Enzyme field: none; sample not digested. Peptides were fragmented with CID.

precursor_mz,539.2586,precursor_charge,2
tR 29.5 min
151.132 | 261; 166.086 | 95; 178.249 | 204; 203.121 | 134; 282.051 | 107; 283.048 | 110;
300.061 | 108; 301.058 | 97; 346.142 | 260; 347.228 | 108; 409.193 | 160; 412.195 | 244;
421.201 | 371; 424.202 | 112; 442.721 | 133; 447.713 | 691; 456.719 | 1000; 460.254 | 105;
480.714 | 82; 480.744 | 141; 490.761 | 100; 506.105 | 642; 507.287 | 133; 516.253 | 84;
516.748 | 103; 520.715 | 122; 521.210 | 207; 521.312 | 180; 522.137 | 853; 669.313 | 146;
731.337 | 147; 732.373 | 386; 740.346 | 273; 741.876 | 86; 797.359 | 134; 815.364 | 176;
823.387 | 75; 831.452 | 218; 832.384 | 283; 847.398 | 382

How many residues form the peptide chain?
Number of residues: 9.

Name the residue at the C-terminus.
Residue: phenylalanine (F).

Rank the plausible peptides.
HRDPYATAF - 99%

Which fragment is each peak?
{"166.086": "y(1)", "409.193": "b(3)", "669.313": "b(5)", "740.346": "b(6)", "421.201": "b(7) 2+", "456.719": "b(8) 2+", "823.387": "b(7)-H2O", "412.195": "b(7)-H2O 2+", "447.713": "b(8)-H2O 2+"}
Likely interfering peptide: VM[+15.9949]QENITKV [z=2] - y(3) 347.228, b(6) 731.337, y(7) 831.452, b(7) 832.384